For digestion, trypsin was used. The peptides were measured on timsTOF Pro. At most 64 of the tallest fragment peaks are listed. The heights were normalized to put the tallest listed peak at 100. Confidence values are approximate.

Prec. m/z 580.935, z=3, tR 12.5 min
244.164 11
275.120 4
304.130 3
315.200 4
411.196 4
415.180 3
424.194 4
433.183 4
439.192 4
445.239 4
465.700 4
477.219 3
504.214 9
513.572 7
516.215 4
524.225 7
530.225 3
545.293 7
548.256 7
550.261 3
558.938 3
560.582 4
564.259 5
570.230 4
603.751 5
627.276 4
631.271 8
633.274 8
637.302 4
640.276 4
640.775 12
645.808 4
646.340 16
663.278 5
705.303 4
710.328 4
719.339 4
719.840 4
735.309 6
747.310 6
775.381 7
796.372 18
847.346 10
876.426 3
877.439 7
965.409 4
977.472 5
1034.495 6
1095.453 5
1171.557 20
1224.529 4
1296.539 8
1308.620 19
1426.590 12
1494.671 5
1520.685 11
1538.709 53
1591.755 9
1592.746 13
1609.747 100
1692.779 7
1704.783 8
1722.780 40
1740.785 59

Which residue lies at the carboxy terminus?
K, lysine.

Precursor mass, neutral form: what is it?
The value is 1739.783 Da, the product of (m/z − 1.00728) and 3.

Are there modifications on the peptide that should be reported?
No modifications to list.

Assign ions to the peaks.
244.164 [y2], 315.200 [y3], 545.293 [y5], 646.340 [y6], 775.381 [y7], 876.426 [y8], 977.472 [y9], 1034.495 [y10], 1171.557 [y11], 1308.620 [y12], 719.339 [y13++], 1538.709 [y14], 513.572 [y14+++], 1609.747 [y15], 304.130 [b3], 433.183 [b4], 570.230 [b5], 1095.453 [b10], 1426.590 [b13], 645.808 [y12-H2O++], 710.328 [y13-H2O++], 1520.685 [y14-H2O], 1591.755 [y15-H2O], 1592.746 [y15-NH3], 796.372 [y15-H2O++], 847.346 [b8-H2O], 640.276 [b12-H2O++], 1740.785 [p], 439.192 [internal-ATEH], 719.840 [y13++ M+1]

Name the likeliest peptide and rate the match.
MATEHHGTTETTEAPK (0.99)